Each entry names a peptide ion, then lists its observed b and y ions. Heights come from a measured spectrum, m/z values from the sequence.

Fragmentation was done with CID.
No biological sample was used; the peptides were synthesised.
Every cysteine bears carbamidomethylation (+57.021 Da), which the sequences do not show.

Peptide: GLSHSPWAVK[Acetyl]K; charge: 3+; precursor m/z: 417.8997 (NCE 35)
147.113   2 y1
171.113   8 b2
208.647   2 y3^2
244.166   8 y4^2
290.148   3 b6^2
317.218   14 y2
383.188   67 b7^2
385.732   3 y6^2
395.204   2 b4
468.240   5 b9^2
482.236   2 b5
487.324   78 y4
497.777   1 y8^2
541.293   100 y9^2
553.293   4 b10^2
579.289   2 b6
673.403   4 y5
765.368   5 b7
836.405   3 b8
857.488   1 y7

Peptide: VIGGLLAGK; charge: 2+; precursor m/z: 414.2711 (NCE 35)
213.160   30 b2
270.181   1 b3
275.171   1 y3
364.737   2 y8^2
388.255   2 y4
440.287   1 b5
501.340   2 y5
558.361   2 y6
615.382   100 y7
728.466   3 y8

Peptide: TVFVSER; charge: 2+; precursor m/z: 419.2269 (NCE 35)
201.123   30 b2
304.162   1 y2
319.169   5 y5^2
348.192   5 b3
391.194   6 y3
447.260   4 b4
490.262   8 y4
637.330   100 y5

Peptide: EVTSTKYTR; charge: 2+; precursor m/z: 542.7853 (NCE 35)
175.119   6 y1
229.118   7 b2
276.167   7 y2
284.166   3 y4^2
330.166   3 b3
334.690   4 y5^2
378.206   14 y6^2
417.198   1 b4
428.730   100 y7^2
439.230   31 y3
478.264   37 y8^2
518.246   16 b5
567.325   25 y4
646.341   6 b6
668.373   21 y5
755.405   34 y6
809.404   2 b7
856.452   46 y7
910.452   2 b8

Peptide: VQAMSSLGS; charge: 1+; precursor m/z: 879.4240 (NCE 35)
299.171   2 b3
430.212   5 b4
450.219   3 y5
517.244   4 b5
581.260   17 y6
604.276   10 b6
652.297   20 y7
717.360   100 b7
774.381   61 b8
780.356   1 y8

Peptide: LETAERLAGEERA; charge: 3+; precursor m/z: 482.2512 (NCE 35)
243.134   12 b2
344.182   1 b3
375.199   2 y3
407.227   1 b7^2
442.745   6 b8^2
451.246   2 y8^2
515.767   5 y9^2
551.286   7 y10^2
561.263   8 y5
601.810   100 y11^2
632.300   2 y6
666.331   4 y12^2

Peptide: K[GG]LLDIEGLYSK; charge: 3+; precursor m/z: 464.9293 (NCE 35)
147.113   5 y1
234.145   7 y2
235.160   2 b3^2
255.650   2 y4^2
284.160   9 y5^2
292.674   2 b4^2
349.216   23 b5^2
356.229   6 b2
397.208   30 y3
405.224   21 y7^2
413.737   99 b6^2
442.248   10 b7^2
469.313   2 b3
498.790   26 b8^2
510.292   10 y4
519.279   5 y9^2
567.314   100 y5
580.322   4 b9^2
584.340   28 b4
623.838   3 b10^2
696.356   21 y6
697.424   33 b5
809.440   1 y7
826.467   5 b6
883.488   3 b7
924.467   3 y8
1037.551   6 y9
1150.635   1 y10

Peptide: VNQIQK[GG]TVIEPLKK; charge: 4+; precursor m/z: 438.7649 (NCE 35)
147.113   2 y1
214.119   8 b2
243.176   18 y4^2
275.208   1 y2
307.697   2 y5^2
309.867   2 y8^3
342.177   11 b3
364.239   15 y6^2
388.292   2 y3
390.580   20 y9^3
413.773   15 y7^2
455.261   14 b4
464.297   22 y8^2
470.961   19 y11^3
485.345   30 y4
513.291   21 b8^2
535.982   3 b13^3
551.661   100 y13^3
569.833   2 b9^2
583.320   7 b5
585.366   20 y9^2
614.387   5 y5
634.354   2 b10^2
649.396   5 y10^2
705.938   6 y11^2
727.471   7 y6
826.540   1 y7

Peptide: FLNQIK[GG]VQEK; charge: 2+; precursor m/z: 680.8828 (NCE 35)
261.160   52 b2
276.155   6 y2
373.214   1 y5^2
375.203   14 b3
404.214   20 y3
479.279   4 b7^2
493.785   9 y7^2
503.282   78 y4
550.807   97 y8^2
607.349   12 y9^2
607.830   8 b9^2
616.345   34 b5
745.420   100 y5
858.504   73 y6
957.552   20 b7
986.563   22 y7
1085.610   11 b8
1100.606   27 y8
1213.690   1 y9
1214.653   13 b9

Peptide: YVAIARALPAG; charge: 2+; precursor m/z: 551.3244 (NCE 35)
244.129   42 y3
263.139   7 b2
334.176   3 b3
357.213   3 y4
420.259   2 y9^2
429.763   2 b8^2
447.260   3 b4
478.290   6 b9^2
513.808   11 b10^2
518.297   2 b5
584.352   2 y6
655.389   10 y7
674.398   1 b6
745.436   5 b7
768.473   4 y8
839.510   23 y9
858.520   100 b8